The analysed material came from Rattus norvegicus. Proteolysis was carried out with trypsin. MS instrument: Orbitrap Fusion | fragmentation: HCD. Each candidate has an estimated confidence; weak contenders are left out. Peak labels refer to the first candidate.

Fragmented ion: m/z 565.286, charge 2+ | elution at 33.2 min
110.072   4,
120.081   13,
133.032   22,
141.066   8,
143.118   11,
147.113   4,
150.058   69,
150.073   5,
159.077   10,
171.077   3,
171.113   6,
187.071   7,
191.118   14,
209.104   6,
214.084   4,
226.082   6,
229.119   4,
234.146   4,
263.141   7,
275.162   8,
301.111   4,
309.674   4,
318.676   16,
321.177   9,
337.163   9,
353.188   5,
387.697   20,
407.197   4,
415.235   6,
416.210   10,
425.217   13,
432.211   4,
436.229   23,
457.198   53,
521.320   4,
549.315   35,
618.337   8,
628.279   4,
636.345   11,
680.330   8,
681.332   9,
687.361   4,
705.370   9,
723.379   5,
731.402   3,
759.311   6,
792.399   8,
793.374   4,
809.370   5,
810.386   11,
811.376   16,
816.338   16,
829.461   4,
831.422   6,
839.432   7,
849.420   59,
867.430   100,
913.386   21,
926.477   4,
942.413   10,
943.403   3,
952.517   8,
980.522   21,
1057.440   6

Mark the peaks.
y1 = 150.058, y2 = 263.141, y4 = 407.197, b2 = 209.104, b3 = 337.163, b4 = 436.229, b5 = 549.315, b5 2+ = 275.162, b6 = 636.345, b6 2+ = 318.676, b7 = 723.379, b9 = 867.430, b10 = 980.522, b6-H2O = 618.337, b6-H2O 2+ = 309.674, b7-H2O = 705.370, b7-H2O 2+ = 353.188, b8-H2O = 792.399, b8-NH3 = 793.374, b9-H2O = 849.420, b9-H2O 2+ = 425.217, a5 = 521.320, a9 = 839.432, a10 = 952.517, GI-CO internal = 143.118, GI internal = 171.113, immonium H = 110.072

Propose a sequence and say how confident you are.
HAQVISSSGIM - confident, 99%

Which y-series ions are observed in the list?
y1, y2 and y4.

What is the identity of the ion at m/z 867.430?
Identity of m/z 867.430: b9 - the first 9 residues (HAQVISSSG), charge 1+.